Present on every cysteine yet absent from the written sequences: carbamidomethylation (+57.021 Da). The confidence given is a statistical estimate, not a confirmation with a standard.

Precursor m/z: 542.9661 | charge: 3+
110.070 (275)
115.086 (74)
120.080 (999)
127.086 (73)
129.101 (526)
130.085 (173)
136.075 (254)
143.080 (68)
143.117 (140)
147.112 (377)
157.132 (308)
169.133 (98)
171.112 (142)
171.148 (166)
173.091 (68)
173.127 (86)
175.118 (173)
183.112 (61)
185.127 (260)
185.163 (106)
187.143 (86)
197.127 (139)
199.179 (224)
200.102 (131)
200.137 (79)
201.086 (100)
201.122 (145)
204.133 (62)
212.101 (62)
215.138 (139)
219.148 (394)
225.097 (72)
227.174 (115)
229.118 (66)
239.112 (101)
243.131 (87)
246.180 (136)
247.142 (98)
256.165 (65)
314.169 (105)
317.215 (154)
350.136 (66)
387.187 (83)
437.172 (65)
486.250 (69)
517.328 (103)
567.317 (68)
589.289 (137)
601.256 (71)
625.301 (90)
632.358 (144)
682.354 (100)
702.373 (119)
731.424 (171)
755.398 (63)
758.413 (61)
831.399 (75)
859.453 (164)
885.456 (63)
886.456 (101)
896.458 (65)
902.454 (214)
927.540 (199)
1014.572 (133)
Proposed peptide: VFQTHSPVVDSIAVK
Confidence in the match: almost certain
Modified residues: none
Explained intensity: 46%
Bonds covered: 9 of 14
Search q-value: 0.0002
Measured neutral mass: 1625.876 Da
Residues the ladder does not order: V1-F2, Q3-H5, P7-V8, S11-I12
Fragment assignments: 147.112 (y1); 246.180 (y2); 317.215 (y3); 517.328 (y5); 632.358 (y6); 731.424 (y7); 927.540 (y9); 1014.572 (y10); 247.142 (b2); 896.458 (b8); 129.101 (y1-H2O); 130.085 (y1-NH3); 567.317 (y11-H2O++); 755.398 (y14-H2O++); 682.354 (b13-H2O++); 219.148 (a2); 314.169 (int. VVD); 387.187 (int. DSIA); 110.070 (immonium H); 120.080 (immonium F)

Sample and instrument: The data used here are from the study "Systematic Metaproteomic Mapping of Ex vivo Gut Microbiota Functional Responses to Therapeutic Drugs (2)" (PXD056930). Recorded for this sample: organism: human gut metagenome; material: feces (ex vivo cultured gut microbiota). Cleaved with trypsin. Fragmentation: HCD; instrument: Orbitrap Exploris 480.